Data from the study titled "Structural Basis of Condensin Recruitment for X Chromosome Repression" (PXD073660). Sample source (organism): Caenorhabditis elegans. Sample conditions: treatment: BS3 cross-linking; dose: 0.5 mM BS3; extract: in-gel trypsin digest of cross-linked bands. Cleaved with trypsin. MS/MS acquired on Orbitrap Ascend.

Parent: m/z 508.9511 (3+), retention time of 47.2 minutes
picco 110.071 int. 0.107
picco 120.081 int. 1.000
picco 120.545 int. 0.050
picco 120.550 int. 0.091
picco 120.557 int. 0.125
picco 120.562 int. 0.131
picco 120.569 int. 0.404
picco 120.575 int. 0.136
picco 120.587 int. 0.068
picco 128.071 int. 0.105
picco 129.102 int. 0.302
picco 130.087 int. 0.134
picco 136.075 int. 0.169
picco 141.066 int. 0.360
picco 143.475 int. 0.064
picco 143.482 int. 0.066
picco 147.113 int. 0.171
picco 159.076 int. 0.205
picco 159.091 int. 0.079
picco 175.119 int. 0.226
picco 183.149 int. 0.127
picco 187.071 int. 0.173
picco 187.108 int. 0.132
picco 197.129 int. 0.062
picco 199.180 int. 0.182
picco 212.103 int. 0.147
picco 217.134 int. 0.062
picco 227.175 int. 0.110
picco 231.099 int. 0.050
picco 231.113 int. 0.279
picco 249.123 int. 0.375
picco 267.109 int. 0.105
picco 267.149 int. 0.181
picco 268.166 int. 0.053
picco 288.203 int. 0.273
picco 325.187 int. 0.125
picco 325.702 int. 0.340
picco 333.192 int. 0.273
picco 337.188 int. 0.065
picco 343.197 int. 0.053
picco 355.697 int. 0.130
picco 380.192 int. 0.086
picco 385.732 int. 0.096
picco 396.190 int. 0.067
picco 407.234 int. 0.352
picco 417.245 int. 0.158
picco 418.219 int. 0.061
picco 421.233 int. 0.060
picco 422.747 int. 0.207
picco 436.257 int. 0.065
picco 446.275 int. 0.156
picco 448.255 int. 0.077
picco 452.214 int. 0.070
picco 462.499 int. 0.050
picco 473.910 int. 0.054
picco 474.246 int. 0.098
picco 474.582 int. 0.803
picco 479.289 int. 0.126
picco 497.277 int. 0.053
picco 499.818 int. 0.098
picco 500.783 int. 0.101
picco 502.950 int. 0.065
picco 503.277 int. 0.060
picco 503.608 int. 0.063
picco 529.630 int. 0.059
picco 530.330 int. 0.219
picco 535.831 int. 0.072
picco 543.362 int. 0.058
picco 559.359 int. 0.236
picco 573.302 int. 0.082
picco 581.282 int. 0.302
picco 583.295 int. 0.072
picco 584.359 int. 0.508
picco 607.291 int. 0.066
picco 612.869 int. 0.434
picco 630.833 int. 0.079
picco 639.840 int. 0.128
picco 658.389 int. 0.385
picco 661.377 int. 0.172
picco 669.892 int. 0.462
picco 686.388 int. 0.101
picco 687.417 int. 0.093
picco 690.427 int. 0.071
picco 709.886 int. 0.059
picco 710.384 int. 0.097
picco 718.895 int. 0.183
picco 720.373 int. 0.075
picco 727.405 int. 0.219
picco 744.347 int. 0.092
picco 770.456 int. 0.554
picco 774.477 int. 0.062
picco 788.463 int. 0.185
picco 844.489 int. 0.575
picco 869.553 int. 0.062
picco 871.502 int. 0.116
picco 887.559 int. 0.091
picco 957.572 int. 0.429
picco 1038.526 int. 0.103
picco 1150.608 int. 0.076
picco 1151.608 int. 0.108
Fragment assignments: 175.119 is y1 +R | 288.203 is y2 +I | 417.245 is y3 +E | 530.330 is y4 +L | 658.389 is y5 +Q | 844.489 is y6 +K[Carboxymethyl] | 422.747 is y6 2+ | 957.572 is y7 +I | 479.289 is y7 2+ | 535.831 is y8 2+ +I | 584.359 is y9 2+ +P | 612.869 is y10 2+ +G | 669.892 is y11 2+ +N | 727.405 is y12 2+ +D | 187.071 is b2 +AD | 661.377 is y11-NH3 2+ | 718.895 is y12-NH3 2+ | 159.076 is a2 | 502.950 is precursor-H2O 3+ | 503.277 is precursor-NH3 3+ | 268.166 is int(GPI) | 503.608 is precursor-NH3 3+ isotope
Suggested sequence: ADNGPIIK[Carboxymethyl]QLEIR
Confidence in the match: 0.75
Neutral mass: 1523.831 Da